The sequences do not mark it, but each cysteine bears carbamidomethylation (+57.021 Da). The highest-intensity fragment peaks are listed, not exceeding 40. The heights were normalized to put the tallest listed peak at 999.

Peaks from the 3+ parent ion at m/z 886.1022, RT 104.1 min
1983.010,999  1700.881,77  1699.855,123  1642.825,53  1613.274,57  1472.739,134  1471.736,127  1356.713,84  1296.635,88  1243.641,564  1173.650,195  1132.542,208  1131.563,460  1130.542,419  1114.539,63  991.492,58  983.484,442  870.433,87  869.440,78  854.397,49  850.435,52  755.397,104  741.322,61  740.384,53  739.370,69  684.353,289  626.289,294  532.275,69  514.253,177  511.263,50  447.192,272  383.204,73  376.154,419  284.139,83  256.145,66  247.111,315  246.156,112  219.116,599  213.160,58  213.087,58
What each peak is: {"246.156": "y(2)+ +AR", "514.253": "y(4)+ +MH", "684.353": "y(6)+ +GI", "755.397": "y(7)+ +A", "869.440": "y(8)+ +N", "983.484": "y(9)+ +N", "1130.542": "y(10)+ +F", "1243.641": "y(11)+ +I", "1356.713": "y(12)+ +I", "1471.736": "y(13)+ +D", "991.492": "y(18)++", "247.111": "b(2)+ +M[Oxidation]V", "376.154": "b(3)+ +E", "447.192": "b(4)+ +A", "219.116": "a(2)+", "213.087": "internal DP", "256.145": "internal PW-CO", "284.139": "internal PW", "511.263": "internal PWGGL", "626.289": "internal PWGGLD", "1472.739": "y(13)+ M+1"}
Top candidate: M[Oxidation]VEALDPWGGLDIIFNNAGIMHAR
Probability correct: 99%
PTMs: oxidation on M1
Calculated mass: 2655.2938 Da
Mass error: -3.4 ppm
Explained intensity: 62%
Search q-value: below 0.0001
Organism: Sordaria macrospora
Measured neutral mass: 2655.285 Da

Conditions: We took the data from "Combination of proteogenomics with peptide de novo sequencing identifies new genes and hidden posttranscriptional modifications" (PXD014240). The sample under study is from Sordaria macrospora. The protein sample was treated with trypsin for digestion.